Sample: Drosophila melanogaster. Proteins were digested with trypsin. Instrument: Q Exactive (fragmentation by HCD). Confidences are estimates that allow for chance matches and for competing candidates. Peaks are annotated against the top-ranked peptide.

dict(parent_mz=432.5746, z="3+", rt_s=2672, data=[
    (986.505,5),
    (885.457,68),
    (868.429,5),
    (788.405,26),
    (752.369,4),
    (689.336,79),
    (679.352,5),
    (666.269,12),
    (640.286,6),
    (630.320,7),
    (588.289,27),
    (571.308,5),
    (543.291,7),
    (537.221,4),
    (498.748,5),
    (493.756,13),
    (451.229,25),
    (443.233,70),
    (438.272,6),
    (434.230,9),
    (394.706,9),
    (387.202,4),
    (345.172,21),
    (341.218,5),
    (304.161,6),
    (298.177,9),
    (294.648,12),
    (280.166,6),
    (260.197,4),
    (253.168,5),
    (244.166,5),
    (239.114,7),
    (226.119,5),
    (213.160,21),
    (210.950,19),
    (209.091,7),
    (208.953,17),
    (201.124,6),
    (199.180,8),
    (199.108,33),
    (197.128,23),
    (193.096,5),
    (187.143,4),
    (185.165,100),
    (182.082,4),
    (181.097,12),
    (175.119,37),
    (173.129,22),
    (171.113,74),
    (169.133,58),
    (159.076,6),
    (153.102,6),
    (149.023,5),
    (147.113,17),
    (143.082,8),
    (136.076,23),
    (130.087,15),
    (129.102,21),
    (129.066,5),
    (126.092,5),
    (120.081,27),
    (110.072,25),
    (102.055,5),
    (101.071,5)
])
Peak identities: [(175.119, "y1 +R"), (304.161, "y2 +E"), (451.229, "y3 +F"), (226.119, "y3^2+"), (588.289, "y4 +H"), (294.648, "y4^2+"), (689.336, "y5 +T"), (345.172, "y5^2+"), (788.405, "y6 +V"), (394.706, "y6^2+"), (885.457, "y7 +P"), (443.233, "y7^2+"), (986.505, "y8 +T"), (493.756, "y8^2+"), (213.160, "b2 +VL"), (868.429, "y7-17"), (434.230, "y7-18^2+"), (185.165, "a2"), (169.133, "PV-28 internal"), (171.113, "PT-28 internal"), (173.129, "VT-28 internal"), (181.097, "PT-18 internal"), (197.128, "PV internal"), (199.108, "PT internal"), (201.124, "VT internal"), (239.114, "TH internal"), (280.166, "TPV-18 internal"), (298.177, "TPV internal"), (102.055, "imm(E)"), (110.072, "imm(H)"), (120.081, "imm(F)")]
Ranked matches:
1. VLPTPVTHFER: 99%
Molecular formula: C60H94N16O16 | Calculated mass: 1294.7034 Da | Mass error: -1.1 ppm | Bond coverage: 9 of 10 | Precursor neutral mass: 1294.702 Da | Order taken from the database: V1-L2